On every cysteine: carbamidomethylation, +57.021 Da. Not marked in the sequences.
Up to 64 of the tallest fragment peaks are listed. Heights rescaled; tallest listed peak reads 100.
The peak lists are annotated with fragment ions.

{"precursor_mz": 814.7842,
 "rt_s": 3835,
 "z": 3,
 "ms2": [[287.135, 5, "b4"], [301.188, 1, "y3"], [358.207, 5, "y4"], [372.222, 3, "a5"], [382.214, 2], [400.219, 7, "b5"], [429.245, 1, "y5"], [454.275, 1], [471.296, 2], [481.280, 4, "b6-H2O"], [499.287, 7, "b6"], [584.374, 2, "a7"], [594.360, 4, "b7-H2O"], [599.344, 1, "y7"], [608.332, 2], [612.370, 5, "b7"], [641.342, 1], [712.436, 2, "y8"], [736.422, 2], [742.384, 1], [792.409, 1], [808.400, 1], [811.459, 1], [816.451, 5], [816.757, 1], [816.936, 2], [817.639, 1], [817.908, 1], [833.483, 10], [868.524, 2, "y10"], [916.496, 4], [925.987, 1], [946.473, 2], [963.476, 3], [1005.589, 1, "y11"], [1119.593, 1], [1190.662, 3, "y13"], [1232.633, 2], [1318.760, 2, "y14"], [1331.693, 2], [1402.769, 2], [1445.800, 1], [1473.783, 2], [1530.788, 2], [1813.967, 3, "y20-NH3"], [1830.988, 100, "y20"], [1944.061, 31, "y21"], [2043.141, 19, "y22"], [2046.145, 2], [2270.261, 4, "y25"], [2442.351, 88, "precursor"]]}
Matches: {"TAGGIVLPGSAAEKANHGVIVAAGPGK": "99%"}
Modifications: none; Error: -3.4 ppm; Intensity explained: 84%; Bond coverage: 14 of 26; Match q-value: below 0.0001; Observed mass: 2441.331 Da

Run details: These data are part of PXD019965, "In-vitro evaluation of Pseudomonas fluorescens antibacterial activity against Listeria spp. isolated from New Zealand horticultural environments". Sample: Pseudomonas fluorescens. Sample details: material: cells; medium: BHI broth; time: 24 h growth; extract: whole-cell lysate, tryptic digest. Proteins were proteolysed with trypsin. The instrument was TripleTOF 6600.